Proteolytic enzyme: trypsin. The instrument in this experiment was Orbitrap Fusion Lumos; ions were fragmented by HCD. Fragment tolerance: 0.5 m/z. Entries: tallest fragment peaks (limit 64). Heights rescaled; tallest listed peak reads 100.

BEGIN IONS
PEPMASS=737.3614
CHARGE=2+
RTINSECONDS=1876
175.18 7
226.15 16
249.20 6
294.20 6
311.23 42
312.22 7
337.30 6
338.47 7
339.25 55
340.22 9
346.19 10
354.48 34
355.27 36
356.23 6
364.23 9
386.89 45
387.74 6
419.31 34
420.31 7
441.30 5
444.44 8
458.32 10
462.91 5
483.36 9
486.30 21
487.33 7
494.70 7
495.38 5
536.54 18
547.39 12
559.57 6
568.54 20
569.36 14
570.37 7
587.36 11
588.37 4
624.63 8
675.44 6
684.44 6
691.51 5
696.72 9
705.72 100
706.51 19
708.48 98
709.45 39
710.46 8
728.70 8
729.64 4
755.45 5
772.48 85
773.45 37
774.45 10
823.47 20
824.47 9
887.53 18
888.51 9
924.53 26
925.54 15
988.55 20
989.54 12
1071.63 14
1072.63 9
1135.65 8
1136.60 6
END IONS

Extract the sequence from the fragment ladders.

The neutral mass of the precursor (m/z 737.3614, 2+) is 1472.708 Da.

Beginning at water plus a proton (19.018), read the y ions from the C-terminus:
y1 175.18: +156.16 = R
y3 419.31: +244.13 = a gap (could be D + E, or F + P, or L/I + M, or M(+15.99) + P, in either order)
y4 547.39: +128.08 = K/Q
y5 675.44: +128.05 = K/Q
y6 772.48: +97.04 = P
y7 887.53: +115.05 = D
y8 988.55: +101.02 = T
From the last y ion to the intact peptide (MH+): 485.17 = a gap (residues unknown)

b ions read from the N-terminal end; the starting point is a proton (1.007):
b2 226.15: +225.14 = a gap (could be K/Q + P, in either order)
b3 339.25: +113.10 = L/I
b4 486.30: +147.05 = F
b5 587.36: +101.06 = T

Combined: {225.14}LFTDP(K/Q)(K/Q){244.13}R. These steps give only the mass of each gap. Any L could be I.

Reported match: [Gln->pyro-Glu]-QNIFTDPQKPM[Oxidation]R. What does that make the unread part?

[Gln->pyro-Glu]-QN weighs 225.075, for the gap of 225.14.
PM[Oxidation] weighs 244.088, for the gap of 244.13.
Peptide mass: 1472.708 Da (calculated).

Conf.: confident, 99%
Identified fragments:
mz,ion
772.48,y6
339.25,b3
386.89,y6 2+
311.23,a3
773.45,y6 M+1
419.31,y3
486.30,b4
988.55,y8
568.54,y9 2+
887.53,y7
226.15,b2
989.54,y8 M+1
547.39,y4
587.36,b5
458.32,a4
888.51,y7 M+1
444.44,y7 2+
420.31,y3 M+1
175.18,y1
487.33,b4 M+1
684.44,b6-H2O
675.44,y5
755.45,y6-NH3
588.37,b5 M+1